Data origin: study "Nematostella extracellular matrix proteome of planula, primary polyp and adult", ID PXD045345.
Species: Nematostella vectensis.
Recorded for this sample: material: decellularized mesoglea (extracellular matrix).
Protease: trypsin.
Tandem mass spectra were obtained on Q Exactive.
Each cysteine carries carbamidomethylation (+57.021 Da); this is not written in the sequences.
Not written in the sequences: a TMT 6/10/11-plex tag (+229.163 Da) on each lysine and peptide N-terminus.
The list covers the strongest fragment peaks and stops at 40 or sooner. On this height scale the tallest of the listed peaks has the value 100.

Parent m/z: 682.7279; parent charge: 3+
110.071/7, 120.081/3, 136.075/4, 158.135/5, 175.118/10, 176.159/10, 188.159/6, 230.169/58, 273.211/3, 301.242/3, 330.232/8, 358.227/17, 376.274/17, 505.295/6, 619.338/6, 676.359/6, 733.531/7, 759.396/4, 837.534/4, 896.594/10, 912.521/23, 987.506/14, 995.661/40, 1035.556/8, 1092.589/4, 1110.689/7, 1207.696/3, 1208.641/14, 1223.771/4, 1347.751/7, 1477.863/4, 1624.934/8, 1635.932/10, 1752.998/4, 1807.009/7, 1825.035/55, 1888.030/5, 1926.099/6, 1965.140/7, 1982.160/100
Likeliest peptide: QFNGM(ox)IDVYKK, probability 0.99
Modifications: oxidation on M5; Precursor mass error: +1.5 ppm; Share of listed intensity explained: 43%; Backbone bonds with an ion: 10 of 10; Neutral mass: 2045.162 Da
Annotated peaks: 120.08 [imm. F], 136.08 [imm. Y], 230.17 [whole tag], 330.23 [a1], 358.23 [b1], 376.27 [y1], 505.30 [b2], 619.34 [b3], 676.36 [b4], 733.53 [y2], 759.40 [b5-CH4SO], 896.59 [y3], 987.51 [b7-CH4SO], 995.66 [y4], 1110.69 [y5], 1223.77 [y6], 1477.86 [y9-CH4SO], 1624.93 [y10-CH4SO]